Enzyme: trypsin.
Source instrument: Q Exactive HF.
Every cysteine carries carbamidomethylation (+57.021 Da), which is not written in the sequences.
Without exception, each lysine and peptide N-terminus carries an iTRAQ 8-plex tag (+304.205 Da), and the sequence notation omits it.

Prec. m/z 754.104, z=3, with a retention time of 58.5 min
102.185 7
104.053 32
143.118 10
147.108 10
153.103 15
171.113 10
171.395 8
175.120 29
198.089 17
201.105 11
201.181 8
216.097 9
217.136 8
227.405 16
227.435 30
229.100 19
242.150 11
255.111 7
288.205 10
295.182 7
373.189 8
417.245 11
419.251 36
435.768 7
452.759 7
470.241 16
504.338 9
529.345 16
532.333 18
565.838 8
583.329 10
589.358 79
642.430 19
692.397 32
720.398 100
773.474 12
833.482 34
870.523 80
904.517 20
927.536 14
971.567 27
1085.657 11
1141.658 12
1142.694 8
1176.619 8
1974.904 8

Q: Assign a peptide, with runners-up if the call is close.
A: NLGMIAGGTGITPMLQLIR, good

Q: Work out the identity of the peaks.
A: 720.398 [b4] | 870.523 [y7] | 589.358 [b3] | 419.251 [b1] | 833.482 [b5] | 104.053 [imm. M] | 175.120 [y1] | 971.567 [y8] | 904.517 [b6] | 229.100 [internal PM] | 642.430 [y5] | 532.333 [b2] | 198.089 [internal GGT-H2O] | 470.241 [internal PMLQ] | 529.345 [y4] | 773.474 [y6] | 1141.658 [y10] | 242.150 [internal LQ] | 201.105 [internal PM-CO] | 143.118 [internal LG-CO] | 171.113 [internal LG] | 288.205 [y2] | 583.329 [internal PMLQL] | 504.338 [a2] | 216.097 [internal GGT] | 373.189 [internal MLQ] | 1176.619 [b10] | 435.768 [y7 2+]